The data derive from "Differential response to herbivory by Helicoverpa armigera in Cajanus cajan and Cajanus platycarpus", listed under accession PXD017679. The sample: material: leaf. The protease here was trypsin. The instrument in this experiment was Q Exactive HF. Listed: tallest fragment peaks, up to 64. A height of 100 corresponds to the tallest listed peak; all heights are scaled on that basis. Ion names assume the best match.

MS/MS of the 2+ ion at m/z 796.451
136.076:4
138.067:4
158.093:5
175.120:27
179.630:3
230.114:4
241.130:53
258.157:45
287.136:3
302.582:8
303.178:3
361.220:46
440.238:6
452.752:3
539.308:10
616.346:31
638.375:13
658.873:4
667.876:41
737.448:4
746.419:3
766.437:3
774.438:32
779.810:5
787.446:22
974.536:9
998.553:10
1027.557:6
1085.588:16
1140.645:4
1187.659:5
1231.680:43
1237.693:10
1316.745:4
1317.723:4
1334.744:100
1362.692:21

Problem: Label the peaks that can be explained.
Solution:
175.120  y1 +R
361.220  y3 +VS
1027.557  y9
1140.645  y10 +I
1237.693  y11 +P
1334.744  y12 +P
667.876  y12 2+
258.157  b2 +TR
452.752  b8 2+
1231.680  b11 +VLD
616.346  b11 2+
158.093  y1-NH3
1316.745  y12-H2O
1317.723  y12-NH3
658.873  y12-H2O 2+
241.130  b2-NH3
787.446  p-H2O 2+

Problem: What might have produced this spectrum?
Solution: TRPPITTHVLDVSR, 99%

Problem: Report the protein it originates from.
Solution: Uncharacterized protein (KK1_045303, A0A151QU94), residues 209 to 222.